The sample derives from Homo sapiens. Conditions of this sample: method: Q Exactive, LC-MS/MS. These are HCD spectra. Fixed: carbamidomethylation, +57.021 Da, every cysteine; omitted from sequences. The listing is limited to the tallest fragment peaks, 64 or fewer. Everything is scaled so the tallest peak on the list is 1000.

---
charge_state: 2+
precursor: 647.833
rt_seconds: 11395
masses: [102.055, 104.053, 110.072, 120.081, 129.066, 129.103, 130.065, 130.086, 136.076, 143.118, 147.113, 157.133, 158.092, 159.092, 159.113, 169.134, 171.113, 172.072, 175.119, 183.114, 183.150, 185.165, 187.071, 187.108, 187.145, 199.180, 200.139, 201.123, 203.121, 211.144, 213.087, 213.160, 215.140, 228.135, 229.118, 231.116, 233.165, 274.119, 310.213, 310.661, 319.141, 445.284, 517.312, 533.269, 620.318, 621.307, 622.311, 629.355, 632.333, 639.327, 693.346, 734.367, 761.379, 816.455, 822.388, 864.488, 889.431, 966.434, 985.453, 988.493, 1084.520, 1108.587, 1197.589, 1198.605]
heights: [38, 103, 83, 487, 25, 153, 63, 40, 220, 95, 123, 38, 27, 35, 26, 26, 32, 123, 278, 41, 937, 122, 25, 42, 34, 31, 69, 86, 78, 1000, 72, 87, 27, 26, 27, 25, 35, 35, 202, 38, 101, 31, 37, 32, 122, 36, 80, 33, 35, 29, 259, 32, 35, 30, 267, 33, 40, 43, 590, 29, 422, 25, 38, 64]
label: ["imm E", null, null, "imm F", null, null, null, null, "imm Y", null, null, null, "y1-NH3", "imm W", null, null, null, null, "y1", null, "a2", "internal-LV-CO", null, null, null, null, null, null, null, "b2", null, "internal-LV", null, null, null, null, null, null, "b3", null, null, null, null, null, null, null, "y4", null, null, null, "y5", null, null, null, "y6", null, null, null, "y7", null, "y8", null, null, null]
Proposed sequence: PLVYEAFNWR, almost certain
Modifications: none
Formula: C63H87N15O15
Calculated monoisotopic mass: 1293.6506 Da
From protein: Phosphoenolpyruvate carboxykinase [GTP], mitochondrial (PCK2, Q16822)
Position in protein: 460-469
Organism: Homo sapiens
Observed mass: 1293.651 Da
Residues the ladder does not order: P1-L2, F7-W9